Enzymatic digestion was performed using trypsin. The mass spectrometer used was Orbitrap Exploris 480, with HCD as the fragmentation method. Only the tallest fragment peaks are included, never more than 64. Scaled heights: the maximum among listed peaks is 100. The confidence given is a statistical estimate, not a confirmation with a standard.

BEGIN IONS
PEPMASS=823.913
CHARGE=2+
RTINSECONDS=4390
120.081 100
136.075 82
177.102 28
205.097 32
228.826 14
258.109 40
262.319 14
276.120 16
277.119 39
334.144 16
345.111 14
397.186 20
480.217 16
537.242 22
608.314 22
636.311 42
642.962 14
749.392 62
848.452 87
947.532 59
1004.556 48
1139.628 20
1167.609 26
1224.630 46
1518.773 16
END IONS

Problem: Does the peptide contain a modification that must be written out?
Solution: None to report.

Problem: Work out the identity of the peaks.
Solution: 120.081 -> F immonium, 848.452 -> b8+, 136.075 -> Y immonium, 749.392 -> b7+, 947.532 -> b9+, 1004.556 -> b10+, 1224.630 -> b12+, 636.311 -> b6+, 258.109 -> y3-H2O+, 277.119 -> internal-FE, 205.097 -> internal-GF, 177.102 -> internal-GF-CO, 1167.609 -> b11+, 608.314 -> a6+, 537.242 -> b5+, 276.120 -> y3+, 480.217 -> b4+

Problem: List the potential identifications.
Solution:
#1 NLDHGVLVVGYGFEGA	0.99

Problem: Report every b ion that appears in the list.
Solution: b4, b5, b6, b7, b8, b9, b10, b11 and b12.

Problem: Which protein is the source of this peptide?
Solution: Cathepsin L2 (CTSV, O60911), residues 274 to 289.